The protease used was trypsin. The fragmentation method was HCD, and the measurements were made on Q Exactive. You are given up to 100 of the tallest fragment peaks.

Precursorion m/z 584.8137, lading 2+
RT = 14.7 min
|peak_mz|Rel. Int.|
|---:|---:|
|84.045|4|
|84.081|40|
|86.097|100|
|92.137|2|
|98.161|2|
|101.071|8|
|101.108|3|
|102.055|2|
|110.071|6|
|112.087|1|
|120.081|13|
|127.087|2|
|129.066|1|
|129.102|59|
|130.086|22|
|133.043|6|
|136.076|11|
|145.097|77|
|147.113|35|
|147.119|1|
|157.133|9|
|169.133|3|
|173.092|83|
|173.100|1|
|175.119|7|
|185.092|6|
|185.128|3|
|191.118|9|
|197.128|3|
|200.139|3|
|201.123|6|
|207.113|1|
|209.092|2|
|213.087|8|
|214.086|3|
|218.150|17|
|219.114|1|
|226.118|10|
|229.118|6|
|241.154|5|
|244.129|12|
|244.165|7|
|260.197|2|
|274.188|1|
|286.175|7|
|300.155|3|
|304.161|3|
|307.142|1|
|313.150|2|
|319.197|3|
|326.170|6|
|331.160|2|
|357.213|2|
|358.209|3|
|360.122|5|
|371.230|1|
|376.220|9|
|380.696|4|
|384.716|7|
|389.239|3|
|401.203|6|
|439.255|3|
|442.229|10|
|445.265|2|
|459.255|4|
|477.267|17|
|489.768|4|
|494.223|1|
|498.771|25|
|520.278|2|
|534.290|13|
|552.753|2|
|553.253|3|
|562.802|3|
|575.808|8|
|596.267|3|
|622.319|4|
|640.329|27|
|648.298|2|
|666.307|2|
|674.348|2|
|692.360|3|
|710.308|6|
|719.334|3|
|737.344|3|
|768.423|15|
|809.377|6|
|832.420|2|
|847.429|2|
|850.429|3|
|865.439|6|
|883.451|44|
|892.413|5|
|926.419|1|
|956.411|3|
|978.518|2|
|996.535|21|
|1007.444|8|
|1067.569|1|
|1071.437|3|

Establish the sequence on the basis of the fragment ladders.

The precursor at m/z 584.8137 with charge 2+ has a neutral mass of 1167.613 Da.

Reading the y ions from the C-terminus, with water plus a proton (19.018) as the start:
y1 147.113: +128.095 = K
y2 218.150: +71.037 = A
y3 319.197: +101.047 = T
y4 376.220: +57.023 = G
y5 477.267: +101.047 = T
y6 640.329: +163.062 = Y
y7 768.423: +128.094 = K
y8 883.451: +115.028 = D
y9 996.535: +113.084 = L/I
y10 1067.569: +71.034 = A
From the last y ion to the whole peptide (MH+): 101.05 = T

In the b series, reading runs from the N-terminus and begins at a proton (1.007):
b2 173.092: +172.085 = a gap that fits A + T (order open)
b3 286.175: +113.083 = L/I
b4 401.203: +115.028 = D
b6 692.360: +291.157 = a gap that fits K + Y (order open)
b8 850.429: +158.069 = a gap that fits A + S, or G + T (order open)
MH+ - H2O - last b ion: 300.18 = unidentified residues

The matching peptide is TAIDKYTGTAK; 1167.614 Da is its calculated mass. The steps do not tell L from I, so the letters chosen there are not shown by the ladders.

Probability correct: 99%
Identified fragments:
m/z 84.081: immonium K-NH3
m/z 86.097: immonium L/I
m/z 101.108: immonium K
m/z 129.102: y1-H2O
m/z 130.086: y1-NH3
m/z 136.076: immonium Y
m/z 145.097: a2
m/z 147.113: y1
m/z 157.133: int(AI-CO)
m/z 173.092: b2
m/z 185.128: int(AI)
m/z 200.139: y2-H2O
m/z 201.123: y2-NH3
m/z 218.150: y2
m/z 229.118: int(ID)
m/z 244.129: int(DK)
m/z 286.175: b3
m/z 300.155: int(AID)
m/z 319.197: y3
m/z 331.160: int(TGTA)
m/z 357.213: int(IDK)
m/z 358.209: y4-H2O
m/z 376.220: y4
m/z 384.716: y7^2
m/z 401.203: b4
m/z 442.229: y8^2
m/z 459.255: y5-H2O
m/z 477.267: y5
m/z 489.768: y9-H2O^2
m/z 498.771: y9^2
m/z 520.278: int(IDKY)
m/z 534.290: y10^2
m/z 575.808: prec-H2O^2
m/z 622.319: y6-H2O
m/z 640.329: y6
m/z 674.348: b6-H2O
m/z 692.360: b6
m/z 768.423: y7
m/z 832.420: b8-H2O
m/z 850.429: b8
m/z 865.439: y8-H2O
m/z 883.451: y8
m/z 978.518: y9-H2O
m/z 996.535: y9
m/z 1067.569: y10